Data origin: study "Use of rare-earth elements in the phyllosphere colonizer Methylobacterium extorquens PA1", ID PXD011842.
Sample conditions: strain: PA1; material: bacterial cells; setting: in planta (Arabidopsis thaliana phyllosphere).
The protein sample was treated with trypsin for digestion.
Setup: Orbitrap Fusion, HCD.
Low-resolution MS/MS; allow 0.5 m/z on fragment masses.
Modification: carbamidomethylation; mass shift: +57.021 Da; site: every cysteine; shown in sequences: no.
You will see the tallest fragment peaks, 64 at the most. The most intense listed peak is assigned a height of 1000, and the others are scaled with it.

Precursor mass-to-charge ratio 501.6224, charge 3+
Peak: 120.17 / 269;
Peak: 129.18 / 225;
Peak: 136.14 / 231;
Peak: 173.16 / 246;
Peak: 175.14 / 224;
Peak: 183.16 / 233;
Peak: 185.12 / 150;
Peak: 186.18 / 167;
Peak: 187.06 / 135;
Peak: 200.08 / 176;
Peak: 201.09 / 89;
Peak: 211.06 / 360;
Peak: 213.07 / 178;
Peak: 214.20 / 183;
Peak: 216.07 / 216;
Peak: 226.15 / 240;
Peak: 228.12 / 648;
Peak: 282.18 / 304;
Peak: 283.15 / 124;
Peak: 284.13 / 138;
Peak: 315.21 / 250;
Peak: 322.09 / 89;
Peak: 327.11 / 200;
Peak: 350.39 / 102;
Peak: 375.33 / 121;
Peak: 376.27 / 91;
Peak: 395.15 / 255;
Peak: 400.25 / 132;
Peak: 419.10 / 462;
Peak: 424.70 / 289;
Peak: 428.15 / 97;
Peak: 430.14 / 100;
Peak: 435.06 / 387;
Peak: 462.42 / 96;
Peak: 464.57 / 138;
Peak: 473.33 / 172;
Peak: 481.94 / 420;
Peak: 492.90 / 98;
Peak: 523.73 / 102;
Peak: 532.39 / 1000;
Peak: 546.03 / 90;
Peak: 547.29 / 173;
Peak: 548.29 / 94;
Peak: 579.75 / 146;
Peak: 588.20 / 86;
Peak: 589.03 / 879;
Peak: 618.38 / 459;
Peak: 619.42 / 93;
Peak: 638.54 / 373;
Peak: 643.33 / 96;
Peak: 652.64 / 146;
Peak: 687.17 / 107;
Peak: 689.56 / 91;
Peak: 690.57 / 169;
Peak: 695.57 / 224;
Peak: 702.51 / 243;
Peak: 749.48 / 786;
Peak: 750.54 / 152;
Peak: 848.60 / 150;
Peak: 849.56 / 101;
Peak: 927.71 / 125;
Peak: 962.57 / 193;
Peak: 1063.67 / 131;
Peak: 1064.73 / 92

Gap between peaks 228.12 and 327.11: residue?
Gap of 98.99 observed, consistent with residue mass 99.07 for valine (V).

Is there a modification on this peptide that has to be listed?
No reportable modification.

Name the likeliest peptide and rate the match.
* LNVLTNVMAKPFR: 99%

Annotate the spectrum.
120.17 [imm. F], 175.14 [y1], 200.08 [a2], 211.06 [b2-NH3], 228.12 [b2], 322.09 [y2], 327.11 [b3], 375.33 [y6 2+], 419.10 [y3], 424.70 [y7 2+], 481.94 [y8 2+], 532.39 [y9 2+], 547.29 [y4], 589.03 [y10 2+], 618.38 [y5], 619.42 [y5 M+1], 638.54 [y11 2+], 695.57 [y12 2+], 749.48 [y6], 750.54 [y6 M+1], 848.60 [y7], 849.56 [y7 M+1], 962.57 [y8], 1063.67 [y9], 1064.73 [y9 M+1]

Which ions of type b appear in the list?
b2 and b3.

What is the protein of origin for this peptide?
2-oxoglutarate dehydrogenase E1 component (sucA, Q8KTE5), residues 306 to 318 (not unique: other genes encoding it, 2).

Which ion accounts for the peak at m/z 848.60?
m/z 848.60 represents y7, namely the last 7 residues (VMAKPFR), charge 1+.